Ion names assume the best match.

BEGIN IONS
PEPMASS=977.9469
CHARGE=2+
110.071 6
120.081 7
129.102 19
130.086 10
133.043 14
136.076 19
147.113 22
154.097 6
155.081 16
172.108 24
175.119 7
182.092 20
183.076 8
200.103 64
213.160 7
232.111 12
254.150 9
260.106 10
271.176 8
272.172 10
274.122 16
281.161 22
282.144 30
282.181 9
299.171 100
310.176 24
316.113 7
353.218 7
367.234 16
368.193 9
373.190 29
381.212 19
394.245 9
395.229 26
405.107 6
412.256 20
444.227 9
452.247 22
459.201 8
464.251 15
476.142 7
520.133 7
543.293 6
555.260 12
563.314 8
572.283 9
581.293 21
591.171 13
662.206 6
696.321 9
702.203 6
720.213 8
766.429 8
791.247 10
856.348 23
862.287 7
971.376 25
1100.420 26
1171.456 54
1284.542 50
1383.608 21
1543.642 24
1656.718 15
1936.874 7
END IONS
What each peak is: 147.113 y1 +K | 310.176 y2 +Y | 381.212 y3 +A | 452.247 y4 +A | 581.293 y5 +E | 696.321 y6 +D | 856.348 y7 +C[Carbamidomethyl] | 971.376 y8 +N[Deamidated] | 1100.420 y9 +E | 1171.456 y10 +A | 1284.542 y11 +L | 1383.608 y12 +V | 1543.642 y13 +C[Carbamidomethyl] | 1656.718 y14 +L | 200.103 b2 +QA | 299.171 b3 +V | 412.256 b4 +L | 572.283 b5 +C[Carbamidomethyl] | 129.102 y1-H2O | 130.086 y1-NH3 | 182.092 b2-H2O | 183.076 b2-NH3 | 281.161 b3-H2O | 282.144 b3-NH3 | 394.245 b4-H2O | 395.229 b4-NH3 | 555.260 b5-NH3 | 766.429 b7-H2O | 172.108 a2 | 271.176 a3 | 213.160 internal VL | 232.111 internal C[Carbamidomethyl]V-CO | 260.106 internal C[Carbamidomethyl]V | 274.122 internal LC[Carbamidomethyl] | 316.113 internal AEN[Deamidated] | 373.190 internal VLC[Carbamidomethyl] | 405.107 internal EN[Deamidated]C[Carbamidomethyl] | 444.227 internal AVLC[Carbamidomethyl] | 476.142 internal AEN[Deamidated]C[Carbamidomethyl] | 520.133 internal EN[Deamidated]C[Carbamidomethyl]D | 133.043 C(cam) immonium | 136.076 Y immonium
Rank 1: QAVLC[Carbamidomethyl]VLAEN[Deamidated]C[Carbamidomethyl]DEAAYK
Confidence: 0.99
Modifications: carbamidomethylation on C5, deamidation on N10 and carbamidomethylation on C11
Theoretical neutral mass: 1953.8812 Da
Intensity explained: 82%
Cleavages seen: 15 of 16
Observed mass: 1953.879 Da

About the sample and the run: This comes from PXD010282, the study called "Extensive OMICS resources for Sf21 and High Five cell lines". Organisms in this study: Spodoptera frugiperda and Trichoplusia ni. Recorded for this sample: strain: Sf21; material: cells; extract: tryptic peptides, high pH reversed-phase prefractionated; method: MaxQuant Andromeda peak list, HCD FTMS. The enzyme used for digestion was trypsin. The peak lists were processed by MaxQuant, which moves fragments of known charge to their 1+ m/z.